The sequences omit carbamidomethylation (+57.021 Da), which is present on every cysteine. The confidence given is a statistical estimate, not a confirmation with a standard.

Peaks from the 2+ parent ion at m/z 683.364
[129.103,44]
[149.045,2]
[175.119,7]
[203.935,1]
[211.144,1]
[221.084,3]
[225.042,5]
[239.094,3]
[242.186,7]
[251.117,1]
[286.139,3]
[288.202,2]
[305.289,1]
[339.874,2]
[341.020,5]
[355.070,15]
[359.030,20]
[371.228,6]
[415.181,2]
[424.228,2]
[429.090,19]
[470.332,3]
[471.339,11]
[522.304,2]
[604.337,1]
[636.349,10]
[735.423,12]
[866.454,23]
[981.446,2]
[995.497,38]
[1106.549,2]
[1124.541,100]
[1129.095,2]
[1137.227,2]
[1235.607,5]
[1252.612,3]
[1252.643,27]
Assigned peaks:
  175.119 y1
  288.202 y2
  522.304 y4
  636.349 y5
  735.423 y6
  866.454 y7
  995.497 y8
  1124.541 y9
  1252.643 y10
  242.186 b2
  371.228 b3
  1235.607 y10-NH3
Sequences that fit:
  IKEEMVNYALR: 99%
Modifications: none
Elemental formula: C60H100N16O18S
Share of listed intensity explained: 61%
Bond coverage: 9 of 10
Source protein: Protein disulfide-isomerase TMX3 (LOC113501532, A0A7E5WEC3)
Location: 111-121
Neutral mass: 1364.713 Da

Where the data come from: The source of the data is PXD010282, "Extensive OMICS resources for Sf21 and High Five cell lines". Species listed for the study: Spodoptera frugiperda and Trichoplusia ni. Sample details: strain: High Five; material: cells; extract: tryptic peptides, high pH reversed-phase prefractionated; method: MaxQuant Andromeda peak list, HCD FTMS. Digestion was done with trypsin. Where isotope peaks gave a fragment's charge, it was converted to its singly charged m/z.